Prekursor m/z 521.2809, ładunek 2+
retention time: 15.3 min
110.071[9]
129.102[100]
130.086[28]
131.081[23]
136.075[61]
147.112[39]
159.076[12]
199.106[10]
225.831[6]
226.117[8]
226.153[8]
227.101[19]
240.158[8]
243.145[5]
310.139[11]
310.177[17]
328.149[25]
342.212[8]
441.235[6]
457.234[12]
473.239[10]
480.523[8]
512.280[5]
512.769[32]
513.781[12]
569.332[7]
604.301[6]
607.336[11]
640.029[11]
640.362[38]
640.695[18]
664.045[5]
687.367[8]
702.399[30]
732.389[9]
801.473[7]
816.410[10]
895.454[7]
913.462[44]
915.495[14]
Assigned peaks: 129.102 [y1-H2O], 130.086 [y1-NH3], 136.075 [imm(Y)], 147.112 [y1], 199.106 [internal PE-CO], 226.153 [b2], 227.101 [internal PE], 310.139 [internal PET-H2O], 310.177 [y2], 328.149 [internal PET], 441.235 [internal PETI], 457.234 [y7^2+], 473.239 [y3], 512.280 [prec-H2O^2+], 512.769 [prec-NH3^2+], 569.332 [b5], 687.367 [y5], 732.389 [b6], 816.410 [y6], 895.454 [b7], 913.462 [y7]
Likeliest peptide: KPETIYYK
Chance of being right: 0.99
Could also be: n/a
Modified residues: none
Molecular formula: C50H76N10O14
Monoisotopic mass: 1040.5542 Da
Mass error: -6.7 ppm
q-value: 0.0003
Protein match: Bromodomain-containing protein 7 (BRD7, Q9NPI1)
Position in protein: 212-219
Protein's organism: Homo sapiens
Cleavage: one end was not made by the enzyme
Order not shown by the fragments: T4-I5

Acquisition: Organism of origin: Homo sapiens. Sample conditions: strain: Expi293F; material: purified recombinant PBAF complex bound to acetylated nucleosome; treatment: DSS cross-linking with ADP-BeF3. Digestion protease: trypsin. Data were collected with HCD fragmentation on Q Exactive.